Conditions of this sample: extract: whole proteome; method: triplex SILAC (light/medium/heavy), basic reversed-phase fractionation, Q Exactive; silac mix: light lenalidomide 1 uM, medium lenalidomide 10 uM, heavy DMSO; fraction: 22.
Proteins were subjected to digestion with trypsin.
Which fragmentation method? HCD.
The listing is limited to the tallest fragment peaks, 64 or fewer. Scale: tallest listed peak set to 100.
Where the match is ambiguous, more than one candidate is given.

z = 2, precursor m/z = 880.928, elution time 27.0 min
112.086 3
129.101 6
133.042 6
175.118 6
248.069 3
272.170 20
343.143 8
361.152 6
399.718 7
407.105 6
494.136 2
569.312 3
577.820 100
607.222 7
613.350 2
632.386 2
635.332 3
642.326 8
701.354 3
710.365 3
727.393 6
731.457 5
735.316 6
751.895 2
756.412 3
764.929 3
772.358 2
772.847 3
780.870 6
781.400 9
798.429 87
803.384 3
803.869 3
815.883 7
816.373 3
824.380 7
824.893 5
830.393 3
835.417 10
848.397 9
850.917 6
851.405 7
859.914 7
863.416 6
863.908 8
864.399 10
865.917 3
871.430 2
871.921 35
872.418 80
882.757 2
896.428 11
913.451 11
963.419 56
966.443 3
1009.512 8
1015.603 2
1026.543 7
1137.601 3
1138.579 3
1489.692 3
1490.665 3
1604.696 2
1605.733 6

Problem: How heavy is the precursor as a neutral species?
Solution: 1759.841 Da, where the mass equals 2 times (m/z − 1.00728).

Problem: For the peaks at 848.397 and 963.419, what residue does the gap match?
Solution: A residue mass of 115.027, that of aspartate (D), matches the observed gap of 115.022.

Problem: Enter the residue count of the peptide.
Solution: 16 residues long.

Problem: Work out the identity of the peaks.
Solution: 175.12 is y1 +R | 272.17 is y2 +P | 613.35 is y5 +GQR | 727.39 is y7 +GG | 798.43 is y8 +A | 399.72 is y8 2+ | 913.45 is y9 +D | 1026.54 is y10 +L | 577.82 is y11 2+ +K | 635.33 is y12 2+ +D | 780.87 is y14 2+ +C[Carbamidomethyl]M | 824.38 is y15 2+ +S | 361.15 is b3 +ISC[Carbamidomethyl] | 607.22 is b5 +MD | 735.32 is b6 +K | 848.40 is b7 +L | 963.42 is b8 +D | 1489.69 is b14 | 710.37 is y7-NH3 | 781.40 is y8-NH3 | 896.43 is y9-NH3 | 1009.51 is y10-NH3 | 1137.60 is y11-NH3 | 569.31 is y11-NH3 2+ | 772.36 is y14-NH3 2+ | 343.14 is b3-H2O | 830.39 is b7-H2O | 871.92 is p-H2O 2+ | 872.42 is p-NH3 2+ | 248.07 is int. SC[Carbamidomethyl] | 407.11 is int. C[Carbamidomethyl]MD | 494.14 is int. SC[Carbamidomethyl]MD | 112.09 is R-NH3 immonium | 133.04 is C(cam) immonium

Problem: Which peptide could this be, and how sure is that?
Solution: ISC[Carbamidomethyl]MDKLDAGGGQRPR
Confidence: firm

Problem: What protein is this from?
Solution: 2-aminoethanethiol dioxygenase (ADO, Q96SZ5), residues 130 to 145.

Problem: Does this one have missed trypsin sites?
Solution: The chain stayed uncut after K6, which makes 1.

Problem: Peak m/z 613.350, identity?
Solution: mz=613.350; ion=y5; description=the last 5 residues (GQRPR), charge 1+